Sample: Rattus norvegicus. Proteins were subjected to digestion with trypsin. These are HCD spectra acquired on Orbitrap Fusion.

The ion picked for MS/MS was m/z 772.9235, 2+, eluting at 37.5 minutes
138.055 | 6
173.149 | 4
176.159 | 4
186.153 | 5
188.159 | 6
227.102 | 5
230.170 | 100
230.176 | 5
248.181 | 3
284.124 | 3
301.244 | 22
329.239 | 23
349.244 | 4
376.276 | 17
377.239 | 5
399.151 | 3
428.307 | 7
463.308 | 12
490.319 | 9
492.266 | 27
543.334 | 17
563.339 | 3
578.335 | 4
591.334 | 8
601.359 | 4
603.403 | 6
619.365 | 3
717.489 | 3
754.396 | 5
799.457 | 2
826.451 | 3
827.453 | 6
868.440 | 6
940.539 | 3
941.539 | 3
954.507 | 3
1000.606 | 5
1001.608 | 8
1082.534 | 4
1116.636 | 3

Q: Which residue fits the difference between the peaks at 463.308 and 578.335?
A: Observed difference: 115.027. Matching residue: aspartate (D). Residue mass: 115.027.

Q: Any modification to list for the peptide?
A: Yep: a TMT 6/10/11-plex tag on the N-terminus and a TMT 6/10/11-plex tag on K9.

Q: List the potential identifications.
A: {"(tmt)-FDVYNVDSK(tmt)": "99%"}

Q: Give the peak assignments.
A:
230.17 tag ion
349.24 a(1)
376.28 y(1)
377.24 b(1)
463.31 y(2)
492.27 b(2)
563.34 a(3)
578.34 y(3)
591.33 b(3)
754.40 b(4)
868.44 b(5)
954.51 y(6)
1082.53 b(7)

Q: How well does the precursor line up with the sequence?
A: Calculated m/z 772.9217 implies an error of +2.4 ppm.